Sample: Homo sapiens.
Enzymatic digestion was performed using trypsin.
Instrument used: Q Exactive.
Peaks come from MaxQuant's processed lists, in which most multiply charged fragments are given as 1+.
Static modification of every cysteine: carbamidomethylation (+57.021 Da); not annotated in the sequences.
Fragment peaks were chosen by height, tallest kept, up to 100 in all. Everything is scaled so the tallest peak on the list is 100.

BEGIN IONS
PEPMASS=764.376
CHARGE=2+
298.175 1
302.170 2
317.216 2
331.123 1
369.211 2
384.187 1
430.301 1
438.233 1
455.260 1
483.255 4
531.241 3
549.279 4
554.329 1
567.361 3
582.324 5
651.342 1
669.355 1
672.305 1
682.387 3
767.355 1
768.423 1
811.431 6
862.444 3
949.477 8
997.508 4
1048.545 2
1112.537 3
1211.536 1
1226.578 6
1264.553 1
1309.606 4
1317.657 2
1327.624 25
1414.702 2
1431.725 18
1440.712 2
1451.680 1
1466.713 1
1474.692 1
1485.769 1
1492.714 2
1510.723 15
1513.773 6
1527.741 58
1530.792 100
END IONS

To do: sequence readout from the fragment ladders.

Taking the precursor at m/z 764.376 with its charge of 2+, we get a neutral mass of 1526.737 Da.

The y ions, taken from the C-terminus, build up from water plus a proton (19.018):
y? 317.216: +298.198 = an unresolved gap
y? 430.301: +113.085 = L/I
y? 567.361: +137.060 = H
y? 682.387: +115.026 = D
y? 811.431: +129.044 = E
y? 997.508: +186.077 = W
y? 1112.537: +115.029 = D
y? 1226.578: +114.041 = N
y? 1327.624: +101.046 = T
y? 1440.712: +113.088 = L/I
Gap between the last y ion and the whole peptide (MH+): 87.03 = S

b ladder as read from the N-terminus, with a proton (1.007) as the base:
b? 302.170: +301.163 = an unresolved gap
b? 531.241: +229.071 = a gap consistent with D + N
b? 1211.536: +680.295 = an unresolved gap
Mass difference, last b ion to MH+ minus H2O: 298.20 = an unresolved gap

Reading, N- to C-terminus: SLTNDWEDHL<gap 298.198> (unresolved stretches are given as masses). I and L are not distinguished.

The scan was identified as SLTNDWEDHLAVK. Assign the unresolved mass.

298.198: AVK, 298.200 by calculation
Total: 1526.737 Da calculated, 1526.737 Da from the precursor.

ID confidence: 99%
Ion assignments: 1527.741 precursor, 1327.624 y11, 811.431 y7, 1226.578 y10, 1309.606 y11-H2O, 997.508 y8, 682.387 y6, 1112.537 y9, 531.241 b5, 567.361 y5, 317.216 y3, 1440.712 y12, 302.170 b3, 331.123 int. TND, 1264.553 b11-H2O, 430.301 y4, 1211.536 b10